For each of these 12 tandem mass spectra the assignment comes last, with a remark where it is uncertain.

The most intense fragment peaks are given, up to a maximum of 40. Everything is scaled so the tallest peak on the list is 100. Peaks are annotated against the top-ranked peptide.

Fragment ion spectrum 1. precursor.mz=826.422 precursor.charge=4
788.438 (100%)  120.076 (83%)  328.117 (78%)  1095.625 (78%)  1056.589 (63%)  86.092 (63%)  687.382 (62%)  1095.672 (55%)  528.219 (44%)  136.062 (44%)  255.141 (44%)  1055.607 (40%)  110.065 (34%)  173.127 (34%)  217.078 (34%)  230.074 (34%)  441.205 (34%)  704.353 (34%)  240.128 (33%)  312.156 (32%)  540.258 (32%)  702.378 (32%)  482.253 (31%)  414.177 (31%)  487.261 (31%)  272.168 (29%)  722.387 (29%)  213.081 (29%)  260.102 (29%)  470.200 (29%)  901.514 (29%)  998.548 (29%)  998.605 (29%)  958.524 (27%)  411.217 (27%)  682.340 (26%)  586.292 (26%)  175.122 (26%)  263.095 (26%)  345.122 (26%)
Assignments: 788.438 [y7] | 328.117 [internal-PDD] | 1095.625 [y10] | 687.382 [y6] | 255.141 [y2-17] | 312.156 [b3] | 540.258 [b5] | 487.261 [y4] | 272.168 [y2] | 901.514 [y8] | 998.548 [y9]
Hits:
- VPDDLSIVGFDNIALSEFC(+57.02)DPPLTTVSQPR | 90%
Bond coverage: 9 of 29 | Order taken from the database: V1-D3, D4-L5, S6-D20, T25-V26, S27-Q28, P29-R30

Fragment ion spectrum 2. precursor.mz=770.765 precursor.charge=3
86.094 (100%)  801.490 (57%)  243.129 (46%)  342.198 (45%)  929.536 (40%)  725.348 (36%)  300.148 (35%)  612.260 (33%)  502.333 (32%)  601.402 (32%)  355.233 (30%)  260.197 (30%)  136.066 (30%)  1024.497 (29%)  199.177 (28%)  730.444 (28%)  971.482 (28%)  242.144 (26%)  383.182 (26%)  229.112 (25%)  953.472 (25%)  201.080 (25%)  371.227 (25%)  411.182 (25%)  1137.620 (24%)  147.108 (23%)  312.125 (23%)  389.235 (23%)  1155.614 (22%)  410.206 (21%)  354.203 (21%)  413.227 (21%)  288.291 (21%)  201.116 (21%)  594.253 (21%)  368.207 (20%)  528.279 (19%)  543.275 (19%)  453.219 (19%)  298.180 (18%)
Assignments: 86.094 [immonium L/I] | 801.490 [y7] | 929.536 [y8] | 725.348 [b8-18] | 612.260 [b7-18] | 502.333 [y4] | 601.402 [y5] | 260.197 [y2] | 1024.497 [b11-18] | 730.444 [y6] | 971.482 [b10] | 953.472 [b10-18] | 371.227 [y3-18] | 389.235 [y3] | 1155.614 [b12]
Hits:
- AGTGIDDLLDAILLQAEVLELK | 90%
Bond coverage: 9 of 21 | Order taken from the database: A1-D10, A11-I12, L21-K22

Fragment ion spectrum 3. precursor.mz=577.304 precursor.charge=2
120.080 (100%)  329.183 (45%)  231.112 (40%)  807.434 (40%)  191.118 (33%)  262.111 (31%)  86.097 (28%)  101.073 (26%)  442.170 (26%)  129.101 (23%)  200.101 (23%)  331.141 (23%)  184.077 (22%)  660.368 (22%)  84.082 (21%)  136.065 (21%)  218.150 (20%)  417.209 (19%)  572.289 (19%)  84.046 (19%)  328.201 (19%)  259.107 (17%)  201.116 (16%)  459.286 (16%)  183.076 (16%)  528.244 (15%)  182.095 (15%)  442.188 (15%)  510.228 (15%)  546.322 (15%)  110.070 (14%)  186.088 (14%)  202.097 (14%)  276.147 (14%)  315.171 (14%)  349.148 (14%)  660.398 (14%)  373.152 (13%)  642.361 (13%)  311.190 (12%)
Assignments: 120.080 [immonium F] | 329.183 [y3-17] | 807.434 [y7] | 191.118 [a2] | 86.097 [immonium L/I] | 129.101 [y1-18] | 331.141 [internal-FNS-18] | 660.368 [y6] | 84.082 [immonium K-17] | 218.150 [y2] | 459.286 [y4] | 546.322 [y5] | 349.148 [internal-FNS] | 642.361 [y6-18]
Hits:
- FAQFNSLQAK | 99%
Bond coverage: 5 of 9 | Order taken from the database: F1-Q3, L7-Q8, A9-K10

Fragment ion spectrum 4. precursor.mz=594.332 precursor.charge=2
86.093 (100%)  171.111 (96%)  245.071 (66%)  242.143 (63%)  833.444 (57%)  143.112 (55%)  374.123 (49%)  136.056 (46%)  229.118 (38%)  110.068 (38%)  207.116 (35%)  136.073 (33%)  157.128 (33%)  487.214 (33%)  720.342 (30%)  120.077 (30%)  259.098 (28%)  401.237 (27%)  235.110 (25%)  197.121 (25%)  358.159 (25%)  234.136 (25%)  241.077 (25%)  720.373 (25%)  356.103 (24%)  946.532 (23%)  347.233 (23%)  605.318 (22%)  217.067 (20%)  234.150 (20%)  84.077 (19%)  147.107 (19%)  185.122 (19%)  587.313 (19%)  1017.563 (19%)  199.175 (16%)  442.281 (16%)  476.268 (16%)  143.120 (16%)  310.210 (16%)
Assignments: 171.111 [b2] | 720.342 [y6] | 347.233 [y3] | 605.318 [y5] | 587.313 [y5-18] | 1017.563 [y9] | 476.268 [y4] | 143.120 [a2]
Hits:
- GLALLDEELSK | 99%
Bond coverage: 5 of 10 | Order taken from the database: G1-L2, A3-L5, L9-K11

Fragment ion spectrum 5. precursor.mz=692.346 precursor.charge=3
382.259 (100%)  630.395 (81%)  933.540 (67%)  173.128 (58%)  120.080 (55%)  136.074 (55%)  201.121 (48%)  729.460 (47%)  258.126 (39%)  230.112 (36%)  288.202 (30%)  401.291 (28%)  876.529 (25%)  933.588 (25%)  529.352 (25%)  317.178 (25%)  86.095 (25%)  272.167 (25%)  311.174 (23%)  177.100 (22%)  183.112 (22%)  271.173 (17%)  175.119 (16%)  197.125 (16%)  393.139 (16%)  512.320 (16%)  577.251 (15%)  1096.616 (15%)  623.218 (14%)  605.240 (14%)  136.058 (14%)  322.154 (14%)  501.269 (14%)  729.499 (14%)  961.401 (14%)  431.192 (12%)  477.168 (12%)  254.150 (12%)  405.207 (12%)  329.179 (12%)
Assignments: 630.395 [y5] | 933.540 [y8] | 173.128 [a2] | 120.080 [immonium F] | 136.074 [immonium Y] | 201.121 [b2] | 729.460 [y6] | 230.112 [internal-TQ] | 288.202 [y2] | 401.291 [y3] | 876.529 [y7] | 529.352 [y4] | 86.095 [immonium L/I] | 183.112 [b2-18] | 271.173 [y2-17] | 175.119 [y1] | 393.139 [internal-YDN] | 512.320 [y4-17] | 1096.616 [y9] | 961.401 [b8-18] | 254.150 [b3-18] | 329.179 [internal-VTQ]
Hits:
- TVAWYDNEYGFVTQLIR | 99%
Bond coverage: 10 of 16 | Order taken from the database: T1-V2, A3-E8

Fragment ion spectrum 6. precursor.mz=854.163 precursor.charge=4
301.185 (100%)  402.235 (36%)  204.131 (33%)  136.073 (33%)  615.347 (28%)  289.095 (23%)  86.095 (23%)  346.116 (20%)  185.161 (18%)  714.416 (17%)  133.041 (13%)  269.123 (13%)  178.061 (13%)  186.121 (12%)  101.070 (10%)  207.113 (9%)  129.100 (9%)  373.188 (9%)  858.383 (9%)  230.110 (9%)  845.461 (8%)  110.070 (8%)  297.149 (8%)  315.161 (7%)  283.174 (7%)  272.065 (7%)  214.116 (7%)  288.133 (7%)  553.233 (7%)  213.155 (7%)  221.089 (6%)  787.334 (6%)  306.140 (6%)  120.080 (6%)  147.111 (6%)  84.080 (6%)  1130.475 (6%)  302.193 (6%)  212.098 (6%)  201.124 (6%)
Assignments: 301.185 [y3] | 402.235 [y4] | 204.131 [y2] | 136.073 [immonium Y] | 615.347 [y7] | 289.095 [internal-C(+57.02)Q] | 86.095 [immonium L/I] | 346.116 [internal-C(+57.02)QG] | 714.416 [y8] | 186.121 [y2-18] | 101.070 [immonium Q] | 129.100 [y1-18] | 373.188 [b3] | 845.461 [y9] | 110.070 [immonium H] | 283.174 [y3-18] | 214.116 [internal-VGG] | 221.089 [internal-YG] | 120.080 [immonium F] | 147.111 [y1] | 84.080 [immonium K-17] | 201.124 [internal-VT]
Hits:
- VIC(+57.02)QGFTGSQGTFHSEQAIAYGTQMVGGVTPGK | 90%
Bond coverage: 8 of 32 | Order taken from the database: V1-C3, Q4-Q24, G27-V29

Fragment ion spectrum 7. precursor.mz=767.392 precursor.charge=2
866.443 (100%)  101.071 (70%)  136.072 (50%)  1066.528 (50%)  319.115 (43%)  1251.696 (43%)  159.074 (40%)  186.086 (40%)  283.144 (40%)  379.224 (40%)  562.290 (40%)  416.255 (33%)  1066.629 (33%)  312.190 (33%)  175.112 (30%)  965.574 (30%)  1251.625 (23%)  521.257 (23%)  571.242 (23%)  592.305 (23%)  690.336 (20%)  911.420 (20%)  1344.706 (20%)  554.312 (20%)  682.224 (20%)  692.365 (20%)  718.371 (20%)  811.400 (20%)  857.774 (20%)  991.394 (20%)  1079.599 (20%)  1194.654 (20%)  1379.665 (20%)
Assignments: 866.443 [y6] | 101.071 [immonium Q] | 283.144 [b3] | 562.290 [y4-17] | 416.255 [y3] | 1251.625 [y10]
Hits:
- GPQGQTVTWYQLR | 45%
- HAGRGVSDSAGAHRR | 20%
More than one peptide fits the precursor and some of the fragments.

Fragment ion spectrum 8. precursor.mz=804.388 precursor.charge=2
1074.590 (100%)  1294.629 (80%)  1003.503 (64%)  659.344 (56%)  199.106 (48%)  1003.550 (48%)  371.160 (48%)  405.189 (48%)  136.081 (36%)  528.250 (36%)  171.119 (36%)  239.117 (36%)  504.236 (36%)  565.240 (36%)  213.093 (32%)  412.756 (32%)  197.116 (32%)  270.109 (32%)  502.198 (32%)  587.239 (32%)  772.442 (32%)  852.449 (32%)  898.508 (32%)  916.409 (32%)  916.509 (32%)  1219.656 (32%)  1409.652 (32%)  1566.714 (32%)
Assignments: 1294.629 [y14] | 1003.503 [y11] | 659.344 [y7] | 199.106 [b2] | 371.160 [b4] | 270.109 [internal-PDG] | 587.239 [b6-18] | 1409.652 [y15]
Hits:
- TPDGYASGSLGPTTAGR | 90%
Bond coverage: 5 of 16 | Order taken from the database: T1-P2, Y5-A6, S7-L10, G11-R17

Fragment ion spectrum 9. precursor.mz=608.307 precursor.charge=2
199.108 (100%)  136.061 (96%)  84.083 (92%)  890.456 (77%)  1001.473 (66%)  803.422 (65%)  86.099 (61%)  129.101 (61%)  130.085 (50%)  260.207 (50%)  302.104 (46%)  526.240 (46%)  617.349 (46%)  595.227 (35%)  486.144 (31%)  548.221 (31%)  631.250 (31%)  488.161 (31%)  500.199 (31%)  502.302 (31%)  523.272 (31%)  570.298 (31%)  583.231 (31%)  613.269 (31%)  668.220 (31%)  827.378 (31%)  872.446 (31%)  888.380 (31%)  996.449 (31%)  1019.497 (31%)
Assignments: 84.083 [immonium K-17] | 890.456 [y8] | 1001.473 [y9-18] | 803.422 [y7] | 86.099 [immonium L/I] | 130.085 [y1-17] | 617.349 [y5] | 500.199 [internal-PESGE] | 827.378 [b8] | 872.446 [y8-18] | 1019.497 [y9]
Hits:
- VPESGEDLELK | 99%
Bond coverage: 5 of 10 | Order taken from the database: V1-P2, G5-E6, D7-L8, E9-K11

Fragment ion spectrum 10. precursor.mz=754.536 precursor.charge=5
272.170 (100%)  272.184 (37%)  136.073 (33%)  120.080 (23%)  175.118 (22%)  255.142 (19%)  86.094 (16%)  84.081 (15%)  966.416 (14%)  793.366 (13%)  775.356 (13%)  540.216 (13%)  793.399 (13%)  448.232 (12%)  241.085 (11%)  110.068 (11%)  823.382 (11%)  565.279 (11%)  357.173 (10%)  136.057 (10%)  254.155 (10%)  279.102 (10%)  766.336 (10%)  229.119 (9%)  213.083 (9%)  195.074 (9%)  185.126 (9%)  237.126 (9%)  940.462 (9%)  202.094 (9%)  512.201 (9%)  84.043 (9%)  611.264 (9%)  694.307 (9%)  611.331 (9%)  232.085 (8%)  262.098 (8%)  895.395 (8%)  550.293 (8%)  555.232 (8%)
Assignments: 272.170 [y2] | 136.073 [immonium Y] | 120.080 [immonium F] | 175.118 [y1] | 255.142 [y2-17] | 86.094 [immonium L/I] | 84.081 [immonium K-17] | 966.416 [y8] | 793.366 [b7] | 775.356 [b7-18] | 766.336 [y6] | 229.119 [internal-VE] | 185.126 [internal-AL] | 895.395 [y7]
Hits:
- DGKVETYFVALDETGHVMNSGYQTC(+57.02)AEYDTDPR | 60%

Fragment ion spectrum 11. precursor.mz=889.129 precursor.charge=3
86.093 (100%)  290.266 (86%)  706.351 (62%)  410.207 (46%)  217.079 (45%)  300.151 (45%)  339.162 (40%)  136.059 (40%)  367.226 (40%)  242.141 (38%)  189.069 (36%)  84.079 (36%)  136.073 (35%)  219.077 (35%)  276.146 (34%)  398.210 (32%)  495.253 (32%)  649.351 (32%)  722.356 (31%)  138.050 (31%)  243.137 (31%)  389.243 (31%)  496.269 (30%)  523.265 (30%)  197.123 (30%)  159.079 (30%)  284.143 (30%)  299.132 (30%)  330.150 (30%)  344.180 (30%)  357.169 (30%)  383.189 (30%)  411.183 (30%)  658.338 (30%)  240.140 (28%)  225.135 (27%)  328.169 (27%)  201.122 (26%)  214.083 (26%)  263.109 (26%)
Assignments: 706.351 [y6] | 219.077 [b2] | 389.243 [y3]
Hits:
- AM(+15.99)LQDIATLTGGTVISEEIGMELEK | 60%

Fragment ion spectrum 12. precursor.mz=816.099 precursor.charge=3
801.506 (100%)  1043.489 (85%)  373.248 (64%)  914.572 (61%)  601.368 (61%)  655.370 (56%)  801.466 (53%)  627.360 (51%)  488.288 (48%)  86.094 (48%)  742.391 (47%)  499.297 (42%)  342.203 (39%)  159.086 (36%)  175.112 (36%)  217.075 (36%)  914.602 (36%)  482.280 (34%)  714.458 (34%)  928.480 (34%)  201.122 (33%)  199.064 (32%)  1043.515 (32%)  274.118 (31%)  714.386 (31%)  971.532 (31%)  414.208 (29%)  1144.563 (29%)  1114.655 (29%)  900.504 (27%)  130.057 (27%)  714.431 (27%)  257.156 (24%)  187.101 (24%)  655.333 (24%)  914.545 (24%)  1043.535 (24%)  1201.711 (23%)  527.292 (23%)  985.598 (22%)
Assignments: 1043.489 [b8] | 373.248 [y3] | 914.572 [y8] | 601.368 [y5] | 488.288 [y4] | 86.094 [immonium L/I] | 742.391 [b6] | 342.203 [internal-LLD] | 714.458 [y6] | 928.480 [b7] | 414.208 [b3] | 1114.655 [y10] | 257.156 [y2-17] | 527.292 [b4] | 985.598 [y9]
Hits:
- REQLQSWDTTSEALSLLDVVR | 99%
Bond coverage: 12 of 20 | Order taken from the database: R1-Q3, Q5-S6, T9-S11, L14-S15, V19-R21

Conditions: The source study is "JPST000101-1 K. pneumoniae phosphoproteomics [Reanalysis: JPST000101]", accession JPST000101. Sampled organism(s): Klebsiella pneumoniae. For digestion, trypsin was used. The spectra were recorded on TripleTOF 5600.